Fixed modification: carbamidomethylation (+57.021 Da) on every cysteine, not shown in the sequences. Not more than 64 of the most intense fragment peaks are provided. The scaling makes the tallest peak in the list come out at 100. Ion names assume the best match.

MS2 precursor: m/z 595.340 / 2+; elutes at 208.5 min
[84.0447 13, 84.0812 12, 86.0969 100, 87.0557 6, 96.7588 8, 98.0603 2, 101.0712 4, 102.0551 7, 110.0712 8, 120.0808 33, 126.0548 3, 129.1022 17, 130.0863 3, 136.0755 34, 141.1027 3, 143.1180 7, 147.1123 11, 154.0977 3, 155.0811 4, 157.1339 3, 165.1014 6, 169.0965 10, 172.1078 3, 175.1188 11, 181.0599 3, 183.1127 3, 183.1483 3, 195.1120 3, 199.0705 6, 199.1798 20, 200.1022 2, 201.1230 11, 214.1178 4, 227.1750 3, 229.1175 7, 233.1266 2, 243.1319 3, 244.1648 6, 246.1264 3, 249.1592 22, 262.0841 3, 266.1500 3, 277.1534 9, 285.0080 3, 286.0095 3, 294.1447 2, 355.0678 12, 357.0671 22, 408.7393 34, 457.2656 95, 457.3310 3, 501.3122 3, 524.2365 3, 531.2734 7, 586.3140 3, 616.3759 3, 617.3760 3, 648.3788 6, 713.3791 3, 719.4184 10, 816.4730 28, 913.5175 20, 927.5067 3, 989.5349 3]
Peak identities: 175.1188 = y1, 501.3122 = y4, 648.3788 = y5, 719.4184 = y6, 816.4730 = y7, 408.7393 = y7(2+), 913.5175 = y8, 457.2656 = y8(2+), 277.1534 = b2, 249.1592 = a2, 141.1027 = internal-PA-28, 169.0965 = internal-PA, 195.1120 = internal-PP, 214.1178 = internal-VN, 266.1500 = internal-PPA, 86.0969 = imm. L/I, 87.0557 = imm. N, 120.0808 = imm. F, 136.0755 = imm. Y
Hits:
1. IYPPAFIVNR	0.99
Formula: C58H88N14O13
Calculated mass: 1188.6655 Da
Bonds covered: 6 of 9
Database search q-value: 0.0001
From protein: Cytochrome P450 (TRIADDRAFT_13672, B3RRV5)
Measured neutral mass: 1188.665 Da
Order taken from the database: I1-Y2, I7-N9

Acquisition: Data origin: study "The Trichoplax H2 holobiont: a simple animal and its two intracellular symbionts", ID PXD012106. Biological source: Trichoplax sp. H2. Cleavage enzyme: trypsin. The measurements used Q Exactive as the mass spectrometer and HCD for fragmentation.